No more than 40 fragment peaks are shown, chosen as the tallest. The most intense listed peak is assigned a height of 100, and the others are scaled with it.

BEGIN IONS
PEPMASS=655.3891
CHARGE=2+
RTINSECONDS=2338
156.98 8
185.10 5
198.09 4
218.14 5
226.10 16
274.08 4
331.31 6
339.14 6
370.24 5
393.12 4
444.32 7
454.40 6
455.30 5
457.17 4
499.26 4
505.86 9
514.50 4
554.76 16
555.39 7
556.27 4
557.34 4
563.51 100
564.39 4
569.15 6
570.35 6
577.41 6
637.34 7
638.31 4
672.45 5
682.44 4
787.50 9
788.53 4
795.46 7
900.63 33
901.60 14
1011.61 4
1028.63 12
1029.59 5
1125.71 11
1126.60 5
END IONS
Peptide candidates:
#1 LAPQLDDILLAK	confident, 99%
Modified residues: none | Monoisotopic mass: 1308.7653 Da | Precursor error: -1.3 ppm | Intensity explained: 68% | Neutral mass: 1308.764 Da
Fragment annotation: 563.51 [y_10^2]; 900.63 [y_8]; 554.76 [y_10-H2O^2 or y_10-NH3^2]; 901.60 [y_8 iso1]; 1028.63 [y_9]; 1125.71 [y_10]; 787.50 [y_7]; 505.86 [y_9-H2O^2]; 444.32 [y_4]; 331.31 [y_3]; 218.14 [y_2]; 185.10 [b_2]; 1126.60 [y_10 iso1]; 1029.59 [y_9 iso1]; 672.45 [y_6]; 1011.61 [y_9-NH3]; 788.53 [y_7 iso1]; 557.34 [y_5]; 393.12 [b_4-NH3]

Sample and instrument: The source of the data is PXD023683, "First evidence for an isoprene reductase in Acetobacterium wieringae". The sample: organism: enrichment culture (Acetobacterium wieringae and Comamonas sp.); material: cells; medium: H2/bicarbonate minimal medium; treatment: no isoprene; time: 10 days. Digested with trypsin. Fragmentation: HCD; instrument: Orbitrap Fusion Lumos. Fragment m/z values are accurate only to about 0.5.